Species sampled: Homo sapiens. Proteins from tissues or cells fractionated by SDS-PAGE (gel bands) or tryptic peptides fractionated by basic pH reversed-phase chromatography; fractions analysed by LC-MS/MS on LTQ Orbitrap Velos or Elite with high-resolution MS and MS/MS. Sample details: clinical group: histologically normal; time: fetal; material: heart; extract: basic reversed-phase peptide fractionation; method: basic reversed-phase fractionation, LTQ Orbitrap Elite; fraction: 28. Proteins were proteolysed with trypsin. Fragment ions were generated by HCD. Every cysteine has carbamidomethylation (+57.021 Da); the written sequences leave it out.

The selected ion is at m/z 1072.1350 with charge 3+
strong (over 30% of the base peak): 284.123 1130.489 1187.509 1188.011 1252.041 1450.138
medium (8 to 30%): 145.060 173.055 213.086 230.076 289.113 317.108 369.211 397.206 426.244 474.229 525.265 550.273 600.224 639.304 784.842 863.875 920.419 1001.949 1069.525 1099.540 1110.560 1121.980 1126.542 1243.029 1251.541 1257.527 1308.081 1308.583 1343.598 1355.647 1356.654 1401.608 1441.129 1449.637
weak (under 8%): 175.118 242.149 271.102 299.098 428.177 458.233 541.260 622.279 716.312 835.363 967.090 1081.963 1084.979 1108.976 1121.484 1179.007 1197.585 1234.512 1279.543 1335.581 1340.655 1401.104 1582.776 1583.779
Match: [Carbamyl]-EGSPDALQNPCYIGTHGCDTNAACRPGPR, very strong
Modifications: carbamylation on the N-terminus; Molecular formula: C129H200N44O47S3; Precursor mass error: +1.8 ppm; Backbone bonds with an ion: 19 of 28; Protein match: Nidogen-1 (NID1, P14543); Organism: Homo sapiens; Measured neutral mass: 3213.383 Da
Assignments: 175.118 y1, 426.244 y4, 1099.540 y10, 550.273 y10(2+), 716.312 y13(2+), 784.842 y14(2+), 835.363 y15(2+), 863.875 y16(2+), 920.419 y17(2+), 1001.949 y18(2+), 1081.963 y19(2+), 1130.489 y20(2+), 1187.509 y21(2+), 1251.541 y22(2+), 1308.081 y23(2+), 1343.598 y24(2+), 1401.104 y25(2+), 1449.637 y26(2+), 173.055 b1, 230.076 b2, 317.108 b3, 600.224 b6, 1121.484 y20-H2O(2+), 1121.980 y20-NH3(2+), 1179.007 y21-NH3(2+), 1243.029 y22-NH3(2+), 1441.129 y26-NH3(2+), 299.098 b3-H2O, 145.060 a1, 289.113 a3, 213.086 internal PD, 242.149 internal LQ, 284.123 internal PDA, 397.206 internal PDAL, 525.265 internal PDALQ, 639.304 internal PDALQN, 1188.011 y21(2+) 13C, 1252.041 y22(2+) 13C, 1308.583 y23(2+) 13C, 1401.608 y25(2+) 13C, 1450.138 y26(2+) 13C